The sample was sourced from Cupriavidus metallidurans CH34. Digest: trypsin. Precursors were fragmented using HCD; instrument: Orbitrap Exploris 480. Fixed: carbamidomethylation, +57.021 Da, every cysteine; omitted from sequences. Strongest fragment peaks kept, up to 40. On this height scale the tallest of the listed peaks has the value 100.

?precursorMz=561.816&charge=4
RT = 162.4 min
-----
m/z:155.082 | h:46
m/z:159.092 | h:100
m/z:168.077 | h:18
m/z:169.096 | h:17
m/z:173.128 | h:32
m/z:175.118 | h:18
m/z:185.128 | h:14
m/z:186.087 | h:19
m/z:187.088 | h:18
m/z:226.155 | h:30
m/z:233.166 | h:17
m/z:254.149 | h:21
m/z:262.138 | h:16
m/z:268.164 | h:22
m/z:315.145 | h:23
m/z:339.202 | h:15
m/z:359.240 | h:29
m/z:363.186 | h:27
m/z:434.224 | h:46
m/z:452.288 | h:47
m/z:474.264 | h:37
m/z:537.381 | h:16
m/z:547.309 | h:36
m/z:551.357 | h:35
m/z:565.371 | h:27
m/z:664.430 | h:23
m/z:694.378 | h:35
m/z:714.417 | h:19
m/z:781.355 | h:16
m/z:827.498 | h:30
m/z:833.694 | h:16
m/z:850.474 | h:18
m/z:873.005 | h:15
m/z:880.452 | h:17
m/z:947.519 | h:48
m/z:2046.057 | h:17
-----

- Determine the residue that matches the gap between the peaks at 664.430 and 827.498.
  The separation is 163.068, consistent with tyrosine (Y) at residue mass 163.063.

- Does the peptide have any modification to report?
  None.

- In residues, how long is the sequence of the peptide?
  Length: 21 residues.

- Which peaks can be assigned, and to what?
  y2+ +DK = 262.138, y3+ +T = 363.186, y4+ +A = 434.224, y5+ +L = 547.309, y6+ +F = 694.378, y8+ +GV = 850.474, y9+ +P = 947.519, y9++ = 474.264, b5+ = 452.288, b6+ +L = 565.371, b7+ +V = 664.430, b8+ +Y = 827.498, internal-PG = 155.082, internal-PA = 169.096, internal-AL = 185.128, internal-QG = 186.087, internal-GVP = 254.149, internal-PAV = 268.164, internal-WQ = 315.145, internal-PAVA = 339.202, internal-PAVALV = 551.357, immonium W = 159.092

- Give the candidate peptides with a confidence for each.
  1. IPAVALVYWQGVPGVFLATDK, 98%